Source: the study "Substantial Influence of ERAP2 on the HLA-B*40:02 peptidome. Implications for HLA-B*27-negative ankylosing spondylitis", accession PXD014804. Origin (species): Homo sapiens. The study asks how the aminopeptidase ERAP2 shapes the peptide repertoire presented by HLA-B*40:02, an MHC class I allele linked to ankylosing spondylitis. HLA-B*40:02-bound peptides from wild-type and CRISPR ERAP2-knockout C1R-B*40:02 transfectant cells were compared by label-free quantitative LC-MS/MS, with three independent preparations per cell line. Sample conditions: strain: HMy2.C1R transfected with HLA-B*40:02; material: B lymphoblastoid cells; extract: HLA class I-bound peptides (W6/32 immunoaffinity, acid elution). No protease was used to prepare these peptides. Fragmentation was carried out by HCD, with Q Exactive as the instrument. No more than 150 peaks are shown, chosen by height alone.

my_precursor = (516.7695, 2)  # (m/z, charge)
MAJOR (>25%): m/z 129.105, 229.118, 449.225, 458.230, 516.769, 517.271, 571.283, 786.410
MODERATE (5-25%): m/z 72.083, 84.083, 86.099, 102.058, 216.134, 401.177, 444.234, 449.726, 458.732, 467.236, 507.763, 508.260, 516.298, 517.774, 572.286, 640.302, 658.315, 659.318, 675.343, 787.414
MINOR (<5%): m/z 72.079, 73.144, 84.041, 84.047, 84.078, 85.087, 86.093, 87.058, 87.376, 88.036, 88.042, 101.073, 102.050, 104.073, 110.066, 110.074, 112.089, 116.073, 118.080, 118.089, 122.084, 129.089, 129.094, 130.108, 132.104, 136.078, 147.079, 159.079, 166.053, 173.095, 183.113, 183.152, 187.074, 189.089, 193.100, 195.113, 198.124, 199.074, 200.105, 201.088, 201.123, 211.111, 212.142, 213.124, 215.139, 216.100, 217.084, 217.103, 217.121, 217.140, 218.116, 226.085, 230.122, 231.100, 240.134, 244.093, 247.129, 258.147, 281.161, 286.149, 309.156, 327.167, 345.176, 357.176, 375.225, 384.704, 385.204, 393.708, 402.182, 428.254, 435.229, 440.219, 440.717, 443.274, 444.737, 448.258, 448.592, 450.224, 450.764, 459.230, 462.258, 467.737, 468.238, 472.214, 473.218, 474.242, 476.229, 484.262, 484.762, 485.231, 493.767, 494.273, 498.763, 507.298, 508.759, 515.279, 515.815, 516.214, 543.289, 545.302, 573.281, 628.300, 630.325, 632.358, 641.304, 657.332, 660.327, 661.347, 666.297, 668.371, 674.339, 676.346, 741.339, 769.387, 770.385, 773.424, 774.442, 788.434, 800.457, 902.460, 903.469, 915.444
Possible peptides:
  REDAVSKEV (confidence 99%)
Modifications: none
Elemental formula: C42H73N13O17
Calculated mass: 1031.5247 Da
Mass error: -0.3 ppm
Share of listed intensity explained: 65%
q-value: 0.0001
From protein: Translocon-associated protein subunit gamma (SSR3, Q9UNL2)
Location: 92-100
Observed mass: 1031.524 Da
Interpreted peaks: y2 247.129 | y3 375.225 | y4 462.258 | y6 632.358 | b2 286.149 | b3 401.177 | b4 472.214 | b5 571.283 | b6 658.315 | b7 786.410 | b7++ 393.708 | b8 915.444 | b8++ 458.230 | y2-H2O 229.118 | b6-H2O 640.302 | b7-NH3 769.387 | b7-H2O++ 384.704 | b8-H2O++ 449.225 | a5 543.289 | a6 630.325 | p-H2O++ 507.763 | p++ 516.769 | int. SK-H2O 198.124 | int. SK 216.134 | int. SKE-H2O 327.167 | int. SKE 345.176 | Imm-V 72.079 | y2-H2O M+1 230.122 | b7-H2O++ M+1 385.204 | b3 M+1 402.182 | b8-H2O++ M+1 449.726 | b8-H2O++ M+2 450.224 | b8++ M+1 458.732 | b8++ M+2 459.230 | b4 M+1 473.218 | p-H2O++ M+1 508.260 | p-H2O++ M+2 508.759 | p++ M+1 517.271 | p++ M+2 517.774 | b5 M+1 572.286 | b6-H2O M+1 641.304 | b6 M+1 659.318 | b6 M+2 660.327 | b7-NH3 M+1 770.385 | b7 M+1 787.414